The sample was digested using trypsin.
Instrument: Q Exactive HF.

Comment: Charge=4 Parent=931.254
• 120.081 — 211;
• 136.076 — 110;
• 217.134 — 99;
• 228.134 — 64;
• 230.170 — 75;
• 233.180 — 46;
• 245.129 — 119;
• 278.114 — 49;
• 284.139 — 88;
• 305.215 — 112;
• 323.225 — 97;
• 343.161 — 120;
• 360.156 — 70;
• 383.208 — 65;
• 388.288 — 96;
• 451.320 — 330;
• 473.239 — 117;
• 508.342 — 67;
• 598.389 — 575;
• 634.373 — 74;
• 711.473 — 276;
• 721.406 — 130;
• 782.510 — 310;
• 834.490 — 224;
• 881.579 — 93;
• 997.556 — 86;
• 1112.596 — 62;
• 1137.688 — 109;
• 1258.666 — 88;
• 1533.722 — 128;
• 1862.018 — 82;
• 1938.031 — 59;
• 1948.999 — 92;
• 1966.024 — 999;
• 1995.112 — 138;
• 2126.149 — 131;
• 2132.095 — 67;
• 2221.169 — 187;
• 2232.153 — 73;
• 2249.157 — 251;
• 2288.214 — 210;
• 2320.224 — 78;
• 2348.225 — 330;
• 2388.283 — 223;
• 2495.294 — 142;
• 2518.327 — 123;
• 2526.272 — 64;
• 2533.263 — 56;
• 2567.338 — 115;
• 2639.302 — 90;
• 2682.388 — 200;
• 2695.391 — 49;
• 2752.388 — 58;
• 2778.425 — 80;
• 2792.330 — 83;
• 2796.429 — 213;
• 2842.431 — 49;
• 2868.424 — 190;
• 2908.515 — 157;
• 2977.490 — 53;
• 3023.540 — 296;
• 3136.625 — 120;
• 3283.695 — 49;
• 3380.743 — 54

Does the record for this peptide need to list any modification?
Yes, report a TMTpro tag on the N-terminus, carbamidomethylation on C9, a TMTpro tag on K11, oxidation on M18 and a TMTpro tag on K23.

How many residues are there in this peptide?
The peptide is 23 residues long.

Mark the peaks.
120.08 immonium F, 136.08 immonium Y, 278.11 int(YN), 284.14 int(PW), 305.22 whole tag, 383.21 int(PWV), 451.32 y1, 598.39 y2, 634.37 b3, 711.47 y3, 721.41 b4, 782.51 y4, 834.49 b5, 881.58 y5, 997.56 b6, 1258.67 b8, 1533.72 b10, 1938.03 a11, 1949.00 b11-NH3, 1966.02 b11, 2221.17 a13, 2249.16 b13, 2320.22 a14, 2348.23 b14, 2495.29 b15

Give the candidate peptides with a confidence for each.
(tmtpro)-SLESIYNFC(cam)DK(tmtpro)PWVFAQM(ox)VAIFK(tmtpro) (strong)

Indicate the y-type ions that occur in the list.
y1, y2, y3, y4 and y5.

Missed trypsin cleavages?
Missed cleavages: none.

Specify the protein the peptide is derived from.
Synapsin-2 (Syn2, Q63537), residues 216 to 238.

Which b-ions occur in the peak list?
b3, b4, b5, b6, b8, b10, b11, b13, b14 and b15.